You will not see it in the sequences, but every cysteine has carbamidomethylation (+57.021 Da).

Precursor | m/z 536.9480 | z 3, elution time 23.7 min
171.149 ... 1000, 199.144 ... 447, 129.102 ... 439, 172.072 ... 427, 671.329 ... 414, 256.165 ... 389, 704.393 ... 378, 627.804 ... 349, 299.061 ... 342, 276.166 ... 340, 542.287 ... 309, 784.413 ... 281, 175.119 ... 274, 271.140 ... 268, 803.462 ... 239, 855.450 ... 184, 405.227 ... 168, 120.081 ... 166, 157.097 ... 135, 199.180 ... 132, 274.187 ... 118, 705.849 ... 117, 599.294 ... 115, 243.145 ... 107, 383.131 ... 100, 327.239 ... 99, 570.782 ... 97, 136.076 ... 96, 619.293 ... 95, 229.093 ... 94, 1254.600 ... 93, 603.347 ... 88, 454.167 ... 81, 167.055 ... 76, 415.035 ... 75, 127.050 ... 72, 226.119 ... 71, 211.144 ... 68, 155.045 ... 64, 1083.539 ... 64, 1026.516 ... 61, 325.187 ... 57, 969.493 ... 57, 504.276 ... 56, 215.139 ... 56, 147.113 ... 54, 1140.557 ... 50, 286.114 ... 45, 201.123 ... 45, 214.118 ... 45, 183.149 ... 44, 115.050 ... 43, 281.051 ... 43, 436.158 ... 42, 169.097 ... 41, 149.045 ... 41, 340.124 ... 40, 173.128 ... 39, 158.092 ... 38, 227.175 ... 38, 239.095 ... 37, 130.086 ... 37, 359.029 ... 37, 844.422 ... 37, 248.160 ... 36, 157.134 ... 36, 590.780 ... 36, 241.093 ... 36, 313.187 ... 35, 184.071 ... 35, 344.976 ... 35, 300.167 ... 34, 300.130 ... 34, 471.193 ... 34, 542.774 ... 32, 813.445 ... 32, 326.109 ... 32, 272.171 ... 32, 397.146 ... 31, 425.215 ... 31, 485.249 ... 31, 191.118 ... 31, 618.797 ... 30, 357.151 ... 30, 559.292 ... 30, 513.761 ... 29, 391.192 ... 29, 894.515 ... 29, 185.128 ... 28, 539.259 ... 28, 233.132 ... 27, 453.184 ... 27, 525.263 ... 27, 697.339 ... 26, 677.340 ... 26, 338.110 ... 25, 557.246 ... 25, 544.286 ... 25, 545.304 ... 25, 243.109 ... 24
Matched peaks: internal GG at 115.05, internal VG-CO at 129.10, internal VG at 157.10, internal AI-CO at 157.13, y1-NH3 at 158.09, a2 at 171.15, internal GN at 172.07, y1 at 175.12, internal AI at 185.13, b2 at 199.14, internal GVG at 214.12, internal GGN at 229.09, internal GNA at 243.11, b3 at 256.17, internal GVGG at 271.14, y2 at 274.19, internal GGGN at 286.11, internal GGNA at 300.13, internal VGVG at 313.19, y3 at 405.23, y8²⁺ at 485.25, y9²⁺ at 513.76, y4-NH3 at 525.26, y4 at 542.29, y11²⁺ at 570.78, y12-NH3²⁺ at 590.78, y12²⁺ at 599.29, y13-H2O²⁺ at 618.80, y13-NH3²⁺ at 619.29, y13²⁺ at 627.80, y5 at 671.33, y14²⁺ at 677.34, y15-NH3²⁺ at 697.34, y15²⁺ at 705.85, y6 at 784.41, y7 at 855.45, y8 at 969.49, y9 at 1026.52, y10 at 1083.54, y11 at 1140.56, y13 at 1254.60
Ranking: {"VVGVGGGGGNAIEHMVR": 0.99}
Elemental formula: C67H113N23O21S; Monoisotopic mass: 1607.8202 Da; Bonds covered: 15 of 16; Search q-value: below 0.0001; Protein match: Cell division protein FtsZ (ftsZ, B6ELH1); Position in protein: 16-32; Taxon: Aliivibrio salmonicida; Order taken from the database: none

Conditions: The sample under study is from Aliivibrio salmonicida LFI1238. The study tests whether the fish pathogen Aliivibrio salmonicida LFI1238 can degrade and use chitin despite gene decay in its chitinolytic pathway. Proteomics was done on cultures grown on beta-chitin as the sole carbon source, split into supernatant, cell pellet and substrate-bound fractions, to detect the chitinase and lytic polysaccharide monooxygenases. Cultures in minimal medium with 1% beta-chitin harvested at mid-exponential phase; supernatant, pellet and chitin-bound fractions; BugBuster lysis, TCA precipitation, short SDS-gel cleanup, in-gel trypsin digestion, C18 ZipTip; label-free LC-MS/MS on Q Exactive. Peptides were generated by digestion with trypsin. Instrument and fragmentation method: Q Exactive, HCD.